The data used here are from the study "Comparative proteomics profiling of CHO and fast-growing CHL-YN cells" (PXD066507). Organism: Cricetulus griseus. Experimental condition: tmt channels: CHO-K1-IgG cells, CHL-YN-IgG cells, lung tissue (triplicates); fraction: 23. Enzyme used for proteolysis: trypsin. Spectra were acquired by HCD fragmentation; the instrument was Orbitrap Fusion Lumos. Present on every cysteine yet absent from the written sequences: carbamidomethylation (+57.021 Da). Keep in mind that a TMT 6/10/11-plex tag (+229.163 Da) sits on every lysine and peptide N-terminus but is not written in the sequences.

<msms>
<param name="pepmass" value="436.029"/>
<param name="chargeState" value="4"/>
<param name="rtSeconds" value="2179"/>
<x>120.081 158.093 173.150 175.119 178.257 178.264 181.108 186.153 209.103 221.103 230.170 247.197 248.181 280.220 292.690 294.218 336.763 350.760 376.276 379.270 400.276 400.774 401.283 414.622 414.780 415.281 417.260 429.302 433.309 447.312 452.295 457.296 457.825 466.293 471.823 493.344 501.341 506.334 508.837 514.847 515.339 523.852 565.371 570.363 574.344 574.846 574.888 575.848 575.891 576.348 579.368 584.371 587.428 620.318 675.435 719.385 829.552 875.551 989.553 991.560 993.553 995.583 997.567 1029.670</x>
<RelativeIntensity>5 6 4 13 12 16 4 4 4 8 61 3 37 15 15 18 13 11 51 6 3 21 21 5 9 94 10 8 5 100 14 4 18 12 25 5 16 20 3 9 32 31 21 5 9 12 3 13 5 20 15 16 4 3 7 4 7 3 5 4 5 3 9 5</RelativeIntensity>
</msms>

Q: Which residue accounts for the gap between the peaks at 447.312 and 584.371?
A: A gap of 137.059 fits histidine (H), residue mass 137.059.

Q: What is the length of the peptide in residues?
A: Residue count: 9.

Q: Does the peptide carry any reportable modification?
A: No modification to report.

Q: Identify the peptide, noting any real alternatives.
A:
1. KIEISQHAK, 99%

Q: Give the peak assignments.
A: 447.312 [y2]; 415.281 [b3++]; 230.170 [intact tag]; 376.276 [y1]; 515.339 [b5++]; 471.823 [b4++]; 506.334 [b5-H2O++]; 294.218 [b1++]; 584.371 [y3]; 579.368 [b6++]; 292.690 [y3++]; 350.760 [b2++]; 429.302 [y2-H2O]; 829.552 [b3]; 570.363 [b6-H2O++]; 1029.670 [b5]; 209.103 [internal-HA]; 181.108 [internal-HA-CO]; 587.428 [b1]

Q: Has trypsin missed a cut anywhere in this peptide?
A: 1, C-terminal to K1.

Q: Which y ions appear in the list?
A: y1, y2 and y3.

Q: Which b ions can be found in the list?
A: b1, b2, b3, b4, b5 and b6.